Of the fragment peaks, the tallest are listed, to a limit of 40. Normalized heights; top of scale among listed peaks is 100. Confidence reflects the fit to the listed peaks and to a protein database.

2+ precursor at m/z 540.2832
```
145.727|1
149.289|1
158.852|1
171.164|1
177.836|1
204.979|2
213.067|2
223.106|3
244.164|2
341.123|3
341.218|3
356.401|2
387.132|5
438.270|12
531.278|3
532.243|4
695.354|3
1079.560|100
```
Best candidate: RNEGAGGPPPK, 90%
Modifications: none; Monoisotopic mass: 1078.5520 Da; Precursor error: -0.1 ppm; Bond coverage: 3 of 10; Protein match: MICAL-like protein 2 (MICALL2, Q8IY33); Location: 164-174; Taxon: Homo sapiens; Neutral mass: 1078.552 Da
Ion assignments: y2 (244.164); y3 (341.218); y4 (438.270); precursor-H2O²⁺ (531.278); precursor (1079.560)

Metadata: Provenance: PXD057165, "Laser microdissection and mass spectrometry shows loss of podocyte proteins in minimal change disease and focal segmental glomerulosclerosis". The origin of the sample is Homo sapiens. Sample conditions: material: kidney glomeruli (laser-microdissected, FFPE biopsy); clinical group: minimal change disease. Protein cleavage by trypsin. The mass spectrometer was Q Exactive.